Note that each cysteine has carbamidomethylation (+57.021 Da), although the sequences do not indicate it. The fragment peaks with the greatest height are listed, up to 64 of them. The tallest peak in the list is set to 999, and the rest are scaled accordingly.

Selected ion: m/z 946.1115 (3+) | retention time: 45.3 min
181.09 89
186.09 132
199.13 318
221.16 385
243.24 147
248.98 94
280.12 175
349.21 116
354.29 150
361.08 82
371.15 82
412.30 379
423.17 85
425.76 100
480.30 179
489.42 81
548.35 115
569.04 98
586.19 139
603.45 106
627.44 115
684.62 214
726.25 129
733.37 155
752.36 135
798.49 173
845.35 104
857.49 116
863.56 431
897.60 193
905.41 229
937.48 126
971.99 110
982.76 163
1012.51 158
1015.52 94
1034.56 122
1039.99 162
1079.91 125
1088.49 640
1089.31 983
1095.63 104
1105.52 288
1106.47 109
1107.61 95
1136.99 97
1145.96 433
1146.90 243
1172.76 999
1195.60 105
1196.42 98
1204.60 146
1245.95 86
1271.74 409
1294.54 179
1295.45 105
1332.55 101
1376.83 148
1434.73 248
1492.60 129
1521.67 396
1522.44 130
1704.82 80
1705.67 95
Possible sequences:
- TFPTVN[+0.9840]PSTGEVICQVAEGDKEDVDK (very likely)
- TFPTVNPSTGEVICQVAEGDKEDVDK isolated at M+1 (long shot)
Formula: C120H190N30O47S | Theoretical neutral mass: 2835.3120 Da | Error: +0.2 ppm | Explained intensity: 37% | Cleavages seen: 16 of 25 | Organism: Homo sapiens
Peak identities under the best match: y3^2 (181.09), a2 (221.16), b2 (248.98), y3 (361.08), y15^3 (569.04), y20^3 (726.25), y6 (733.37), b8 (845.35), b16-H2O^2 or y24-H2O^3 (857.49), y24^3 (863.56), y8 (905.41), y9 (1034.56), y19^2 (1039.99), y20^2 (1088.49), y10 (1105.52), y10 13C (1106.47), y21^2 (1145.96), y22^2 (1195.60), y11 (1204.60), y23^2 (1245.95), y24^2 (1294.54), y12 (1332.55), y13 (1492.60), y15 (1704.82), y15 13C (1705.67)

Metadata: Species in the dataset: Homo sapiens and Human coronavirus OC43. The study maps the subcellular location of human proteins by immuno-capture of organelles and subcellular structures from HEK293 cells carrying CRISPR-introduced endogenous tags, followed by mass spectrometry. It also profiles how protein localization changes after infection with coronavirus OC43. A centrifugation-based nuclear/organelle/cytosol fractionation complements the immunoprecipitations. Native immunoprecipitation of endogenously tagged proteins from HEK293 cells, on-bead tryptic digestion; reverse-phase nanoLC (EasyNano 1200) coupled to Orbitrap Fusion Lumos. Conditions of this sample: strain: HEK293; material: cells. Protease used: trypsin. Fragmentation was carried out by HCD, with Orbitrap Fusion Lumos as the instrument. Fragments were measured at unit resolution, so match them within 0.5 m/z.